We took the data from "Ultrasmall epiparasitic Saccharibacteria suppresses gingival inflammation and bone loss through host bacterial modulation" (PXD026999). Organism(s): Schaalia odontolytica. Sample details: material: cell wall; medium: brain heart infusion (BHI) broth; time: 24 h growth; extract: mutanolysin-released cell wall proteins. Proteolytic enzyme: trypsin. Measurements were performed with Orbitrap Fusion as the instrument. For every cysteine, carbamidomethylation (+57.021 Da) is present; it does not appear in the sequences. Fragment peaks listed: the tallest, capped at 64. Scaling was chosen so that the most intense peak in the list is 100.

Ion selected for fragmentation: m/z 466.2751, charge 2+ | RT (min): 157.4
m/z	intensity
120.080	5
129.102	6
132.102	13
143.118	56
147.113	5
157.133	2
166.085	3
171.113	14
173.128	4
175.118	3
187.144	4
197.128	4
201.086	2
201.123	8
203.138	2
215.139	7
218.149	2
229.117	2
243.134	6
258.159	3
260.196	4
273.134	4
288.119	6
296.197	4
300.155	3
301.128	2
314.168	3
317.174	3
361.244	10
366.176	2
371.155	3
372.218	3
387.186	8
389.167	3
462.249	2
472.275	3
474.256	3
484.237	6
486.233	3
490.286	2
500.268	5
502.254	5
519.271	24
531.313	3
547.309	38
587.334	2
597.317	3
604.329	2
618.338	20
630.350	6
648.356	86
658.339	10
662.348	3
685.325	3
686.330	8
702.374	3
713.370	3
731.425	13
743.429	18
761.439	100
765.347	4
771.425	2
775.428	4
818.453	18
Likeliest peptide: LSLVGVGMR
Probability correct: 99%
Other candidates: nothing close
Modified residues: none
Theoretical neutral mass: 930.5321 Da
Precursor mass error: +3.8 ppm
Cleavages seen: 6 of 8
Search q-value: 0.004
Residues whose order the peaks leave open: V6-M8
Peak labels:
120.080	5	unassigned
129.102	6	unassigned
132.102	13	unassigned
143.118	56	unassigned
147.113	5	unassigned
157.133	2	unassigned
166.085	3	unassigned
171.113	14	unassigned
173.128	4	a2
175.118	3	y1
187.144	4	unassigned
197.128	4	unassigned
201.086	2	unassigned
201.123	8	b2
203.138	2	unassigned
215.139	7	unassigned
218.149	2	unassigned
229.117	2	unassigned
243.134	6	unassigned
258.159	3	unassigned
260.196	4	unassigned
273.134	4	unassigned
288.119	6	unassigned
296.197	4	b3-H2O
300.155	3	unassigned
301.128	2	unassigned
314.168	3	unassigned
317.174	3	unassigned
361.244	10	unassigned
366.176	2	unassigned
371.155	3	unassigned
372.218	3	unassigned
387.186	8	unassigned
389.167	3	unassigned
462.249	2	y4
472.275	3	unassigned
474.256	3	unassigned
484.237	6	unassigned
486.233	3	unassigned
490.286	2	unassigned
500.268	5	unassigned
502.254	5	unassigned
519.271	24	y5
531.313	3	unassigned
547.309	38	unassigned
587.334	2	unassigned
597.317	3	unassigned
604.329	2	unassigned
618.338	20	y6
630.350	6	unassigned
648.356	86	unassigned
658.339	10	unassigned
662.348	3	unassigned
685.325	3	unassigned
686.330	8	unassigned
702.374	3	unassigned
713.370	3	unassigned
731.425	13	y7
743.429	18	unassigned
761.439	100	unassigned
765.347	4	unassigned
771.425	2	unassigned
775.428	4	unassigned
818.453	18	y8